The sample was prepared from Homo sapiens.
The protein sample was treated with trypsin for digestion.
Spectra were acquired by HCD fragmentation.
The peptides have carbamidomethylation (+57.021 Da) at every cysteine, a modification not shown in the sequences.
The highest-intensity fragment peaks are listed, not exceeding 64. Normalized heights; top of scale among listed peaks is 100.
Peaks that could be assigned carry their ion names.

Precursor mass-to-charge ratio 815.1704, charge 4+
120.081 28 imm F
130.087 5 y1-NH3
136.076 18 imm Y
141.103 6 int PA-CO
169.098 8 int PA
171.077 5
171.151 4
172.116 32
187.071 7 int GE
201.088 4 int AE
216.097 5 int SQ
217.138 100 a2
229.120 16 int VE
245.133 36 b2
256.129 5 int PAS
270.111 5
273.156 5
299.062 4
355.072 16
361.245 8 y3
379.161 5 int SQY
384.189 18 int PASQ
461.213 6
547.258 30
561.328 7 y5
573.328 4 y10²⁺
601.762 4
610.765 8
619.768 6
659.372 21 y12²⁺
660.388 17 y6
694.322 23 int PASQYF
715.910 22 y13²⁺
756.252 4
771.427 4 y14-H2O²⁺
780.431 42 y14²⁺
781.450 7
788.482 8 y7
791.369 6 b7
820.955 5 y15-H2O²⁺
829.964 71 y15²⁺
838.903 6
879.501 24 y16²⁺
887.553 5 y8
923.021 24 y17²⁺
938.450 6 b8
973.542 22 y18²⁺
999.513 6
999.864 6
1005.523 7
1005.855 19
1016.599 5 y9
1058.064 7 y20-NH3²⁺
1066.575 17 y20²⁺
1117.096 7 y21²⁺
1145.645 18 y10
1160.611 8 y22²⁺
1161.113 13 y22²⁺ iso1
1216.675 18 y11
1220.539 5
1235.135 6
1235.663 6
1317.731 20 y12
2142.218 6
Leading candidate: MIPASQYFSTGETSVVELTAEEVKVAETIK
Probability correct: 99%
Could also be: -
Modifications: none; Formula: C144H233N33O50S; Error: +3.1 ppm; Explained intensity: 78%; Bond coverage: 20 of 29; Source protein: Mitochondrial 10-formyltetrahydrofolate dehydrogenase (ALDH1L2, Q3SY69); Taxon: Homo sapiens